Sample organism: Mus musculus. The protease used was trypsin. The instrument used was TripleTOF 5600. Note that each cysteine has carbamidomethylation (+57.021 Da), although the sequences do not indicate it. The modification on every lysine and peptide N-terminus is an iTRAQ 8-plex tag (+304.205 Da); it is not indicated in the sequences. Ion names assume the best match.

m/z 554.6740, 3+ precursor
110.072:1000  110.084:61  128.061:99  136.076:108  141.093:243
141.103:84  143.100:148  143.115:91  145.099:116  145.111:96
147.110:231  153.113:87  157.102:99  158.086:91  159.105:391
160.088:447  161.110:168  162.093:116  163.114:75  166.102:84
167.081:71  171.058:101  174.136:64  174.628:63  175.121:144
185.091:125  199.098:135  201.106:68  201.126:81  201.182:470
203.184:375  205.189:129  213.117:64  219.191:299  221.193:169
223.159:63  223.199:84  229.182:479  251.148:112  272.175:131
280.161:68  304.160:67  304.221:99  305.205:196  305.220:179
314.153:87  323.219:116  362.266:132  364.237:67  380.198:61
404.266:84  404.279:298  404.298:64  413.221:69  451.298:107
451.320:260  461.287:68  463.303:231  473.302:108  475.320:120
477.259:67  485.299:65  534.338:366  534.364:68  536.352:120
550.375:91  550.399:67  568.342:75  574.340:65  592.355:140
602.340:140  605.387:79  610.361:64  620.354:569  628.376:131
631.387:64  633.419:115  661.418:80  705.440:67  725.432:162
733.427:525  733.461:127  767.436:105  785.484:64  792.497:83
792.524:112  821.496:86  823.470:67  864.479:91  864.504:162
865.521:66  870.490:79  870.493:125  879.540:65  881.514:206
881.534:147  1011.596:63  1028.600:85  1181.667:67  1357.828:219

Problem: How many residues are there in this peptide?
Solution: Residues: 9.

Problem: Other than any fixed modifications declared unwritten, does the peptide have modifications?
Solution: No modifications to list.

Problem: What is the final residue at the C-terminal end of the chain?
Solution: K, lysine.

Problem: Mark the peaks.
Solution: 451.320 (y1 +K), 792.524 (y4 +LEV), 404.279 (b1 +V), 620.354 (b3 +SE), 733.427 (b4 +L), 870.493 (b5 +H), 661.418 (y3-H2O), 473.302 (b2-H2O), 602.340 (b3-H2O), 592.355 (a3), 705.440 (a4), 110.072 (H immonium)

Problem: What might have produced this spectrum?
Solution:
* VSELHLEVK: 0.98

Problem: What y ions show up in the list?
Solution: y1 and y4.

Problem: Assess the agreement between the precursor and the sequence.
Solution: Theoretical m/z 554.6731; mass error +1.7 ppm.

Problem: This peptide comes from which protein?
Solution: Protein kinase C and casein kinase substrate in neurons protein 2 (Pacsin2, Q9WVE8), residues 93 to 101.